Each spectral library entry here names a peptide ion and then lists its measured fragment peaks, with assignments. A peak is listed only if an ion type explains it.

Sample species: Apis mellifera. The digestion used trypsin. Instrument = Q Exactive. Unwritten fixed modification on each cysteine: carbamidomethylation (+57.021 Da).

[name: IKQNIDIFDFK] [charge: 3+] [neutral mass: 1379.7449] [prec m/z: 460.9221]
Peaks
120.081(55) [imm. F]
129.102(87) [y1-H2O]
147.113(42) [y1]
201.123(28) [int ID-CO]
228.134(3) [int NI]
229.118(20) [int ID]
235.108(9) [int FD-CO]
242.186(6) [b2]
243.109(8) [int QN]
257.160(12) [int KQ]
263.103(21) [int FD]
294.180(100) [y2]
370.246(7) [b3]
376.185(12) [int DIF]
409.208(27) [y3]
456.293(8) [a4]
467.258(21) [b4-NH3]
471.217(4) [int QNID]
484.285(19) [b4]
538.265(3) [y4-H2O]
556.276(51) [y4]
669.359(20) [y5]
695.370(3) [b6-NH3]
712.395(13) [b6]
784.389(35) [y6]
Est. probability: 99%

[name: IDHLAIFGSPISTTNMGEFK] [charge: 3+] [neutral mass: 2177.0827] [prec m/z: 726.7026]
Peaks
110.072(22) [imm. H]
120.081(59) [imm. F]
129.103(17) [y1-H2O]
130.086(5) [y1-NH3]
183.149(90) [int PI-CO]
201.123(13) [a2]
211.144(51) [int PI]
229.118(11) [b2]
233.163(19) [int IF-CO]
261.158(18) [int IF]
294.181(20) [y2]
298.176(6) [int SPI]
366.176(25) [b3]
405.208(6) [y3-H2O]
479.260(13) [b4]
480.249(16) [y4]
550.297(49) [b5]
611.288(20) [y5]
663.381(39) [b6]
718.374(27) [b14-H2O²⁺]
810.446(15) [b7]
826.370(12) [y7]
841.414(6) [b16-NH3²⁺]
867.462(6) [b8]
927.424(17) [y8]
936.485(31) [b9-H2O]
954.490(19) [b9]
1014.454(100) [y9]
1127.531(12) [y10]
Est. probability: 99%